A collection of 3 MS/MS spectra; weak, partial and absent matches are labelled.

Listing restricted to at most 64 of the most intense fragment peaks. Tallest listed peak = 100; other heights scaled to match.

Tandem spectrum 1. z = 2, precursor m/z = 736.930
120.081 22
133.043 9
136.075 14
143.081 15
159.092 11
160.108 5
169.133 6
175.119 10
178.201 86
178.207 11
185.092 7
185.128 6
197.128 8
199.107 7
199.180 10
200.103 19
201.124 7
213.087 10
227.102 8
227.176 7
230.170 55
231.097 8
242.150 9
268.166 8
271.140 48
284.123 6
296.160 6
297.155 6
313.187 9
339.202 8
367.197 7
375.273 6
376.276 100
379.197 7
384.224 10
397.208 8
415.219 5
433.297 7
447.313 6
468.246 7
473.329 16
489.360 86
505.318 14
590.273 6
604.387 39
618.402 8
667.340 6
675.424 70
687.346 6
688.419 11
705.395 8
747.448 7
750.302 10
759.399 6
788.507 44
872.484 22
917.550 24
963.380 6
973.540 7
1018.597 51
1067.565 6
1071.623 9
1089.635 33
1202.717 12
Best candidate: AAQLATEIADIK[TMT6plex]
Match confidence: near certain
Mods: a TMT 6/10/11-plex tag on K12
Share of listed intensity explained: 61%
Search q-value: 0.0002
Species: Mus musculus
Neutral mass: 1471.845 Da
Fragment annotation:
376.276,y1
489.360,y2
604.387,y3
675.424,y4
788.507,y5
917.550,y6
1018.597,y7
1089.635,y8
1202.717,y9
143.081,b2
271.140,b3
384.224,b4
1071.623,y8-H2O
367.197,b4-NH3
667.340,b7-H2O
185.128,int LA
200.103,int AQ
213.087,int TE-H2O
231.097,int TE
242.150,int QL
313.187,int AQL
415.219,int LATE
230.170,intact tag

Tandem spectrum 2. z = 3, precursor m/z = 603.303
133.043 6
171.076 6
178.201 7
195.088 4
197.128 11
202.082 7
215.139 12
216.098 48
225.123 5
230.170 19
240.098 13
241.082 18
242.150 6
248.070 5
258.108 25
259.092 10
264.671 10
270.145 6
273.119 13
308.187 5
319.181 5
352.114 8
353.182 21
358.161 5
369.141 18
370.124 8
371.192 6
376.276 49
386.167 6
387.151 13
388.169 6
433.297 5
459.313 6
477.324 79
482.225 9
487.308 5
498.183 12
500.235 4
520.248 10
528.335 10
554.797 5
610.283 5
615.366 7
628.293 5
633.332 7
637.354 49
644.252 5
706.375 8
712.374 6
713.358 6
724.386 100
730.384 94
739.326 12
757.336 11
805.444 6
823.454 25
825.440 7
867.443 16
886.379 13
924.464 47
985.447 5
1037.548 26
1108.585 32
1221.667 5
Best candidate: ELQEQEEVVSC[Carbamidomethyl]TK[TMT6plex]
Match confidence: likely
Alternative assignments: EQLEQEEVVSC[Carbamidomethyl]TK[TMT6plex] - long shot
The peaks leave doubt about the order of one residue pair.
Neutral mass: 1806.887 Da
Fragment annotation, assuming the first:
376.276,y1
477.324,y2
637.354,y3
319.181,y3++
724.386,y4
823.454,y5
371.192,b3
500.235,b4
628.293,b5
757.336,b6
886.379,b7
985.447,b8
459.313,y2-H2O
706.375,y4-H2O
805.444,y5-H2O
225.123,b2-H2O
353.182,b3-H2O
482.225,b4-H2O
610.283,b5-H2O
739.326,b6-H2O
215.139,a2
240.098,int QE-H2O
241.082,int EE-H2O
242.150,int LQ
248.070,int SC[Carbamidomethyl]
258.108,int QE
259.092,int EE
358.161,int EEV
369.141,int EQE-H2O
386.167,int QEQ
387.151,int EQE
133.043,immonium C(cam)
230.170,intact tag

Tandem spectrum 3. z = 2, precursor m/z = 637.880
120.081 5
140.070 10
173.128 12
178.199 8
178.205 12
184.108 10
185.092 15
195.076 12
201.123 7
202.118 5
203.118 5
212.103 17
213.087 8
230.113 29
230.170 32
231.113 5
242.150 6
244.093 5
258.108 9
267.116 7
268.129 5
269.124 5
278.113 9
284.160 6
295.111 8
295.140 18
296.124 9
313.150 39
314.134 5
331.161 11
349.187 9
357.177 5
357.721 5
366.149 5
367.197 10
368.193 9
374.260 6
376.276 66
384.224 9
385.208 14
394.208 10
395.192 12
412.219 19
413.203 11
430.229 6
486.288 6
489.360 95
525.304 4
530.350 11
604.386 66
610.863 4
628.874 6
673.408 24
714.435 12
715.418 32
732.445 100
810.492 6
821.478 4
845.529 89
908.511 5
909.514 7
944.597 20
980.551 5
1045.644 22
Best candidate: QTTVIQDLK[TMT6plex]
Match confidence: near certain
Mods: a TMT 6/10/11-plex tag on K9
Share of listed intensity explained: 70%
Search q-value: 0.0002
Species: Mus musculus
Neutral mass: 1273.745 Da
Fragment annotation:
376.276,y1
489.360,y2
604.386,y3
732.445,y4
845.529,y5
944.597,y6
1045.644,y7
230.113,b2
331.161,b3
430.229,b4
714.435,y4-H2O
715.418,y4-NH3
357.721,y4-H2O++
212.103,b2-H2O
213.087,b2-NH3
313.150,b3-H2O
314.134,b3-NH3
412.219,b4-H2O
413.203,b4-NH3
525.304,b5-H2O
202.118,a2
628.874,precursor-H2O++
173.128,int TV-CO
201.123,int TV
242.150,int IQ
244.093,int QD
357.177,int IQD
230.170,intact tag

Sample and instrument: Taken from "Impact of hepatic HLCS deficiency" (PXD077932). In terms of species, the sample is from Mus musculus. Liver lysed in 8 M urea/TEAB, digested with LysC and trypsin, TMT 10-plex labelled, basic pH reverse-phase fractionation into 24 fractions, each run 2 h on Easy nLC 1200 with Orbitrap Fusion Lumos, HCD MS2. Digestion of the proteins employed trypsin. Spectra were acquired by HCD fragmentation; the instrument was Orbitrap Fusion Lumos.